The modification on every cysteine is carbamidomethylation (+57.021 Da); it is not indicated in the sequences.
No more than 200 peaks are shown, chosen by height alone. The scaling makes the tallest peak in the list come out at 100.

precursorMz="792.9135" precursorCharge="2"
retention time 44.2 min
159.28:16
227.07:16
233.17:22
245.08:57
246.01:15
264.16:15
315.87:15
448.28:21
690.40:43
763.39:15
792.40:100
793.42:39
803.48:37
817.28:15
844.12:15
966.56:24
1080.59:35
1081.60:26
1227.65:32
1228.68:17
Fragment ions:
- y4, 448.28
- y6, 690.40
- y7, 803.48
- y8, 966.56
- y9, 1080.59
- y10, 1227.65
- b2, 245.08
- b2-H2O, 227.07
Peptide candidates:
1) EDIFNYIIETSIK (almost certain, 99%)
Mods: none
Formula: C73H113N15O24
Precursor error: +2.6 ppm
Bond coverage: 7 of 12
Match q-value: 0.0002
Order taken from the database: E1-D2, I8-E9, T10-K13

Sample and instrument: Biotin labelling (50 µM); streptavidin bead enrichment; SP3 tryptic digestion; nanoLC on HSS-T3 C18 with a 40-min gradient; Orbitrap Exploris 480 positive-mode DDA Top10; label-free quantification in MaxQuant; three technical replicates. Sample conditions: organism: Plasmodium falciparum; strain: NF54; extract: streptavidin pull-down of biotinylated proteins; method: nanoLC-MS/MS Orbitrap Exploris 480 DDA positive mode. Protease used: trypsin. The experiment used HCD for fragmentation.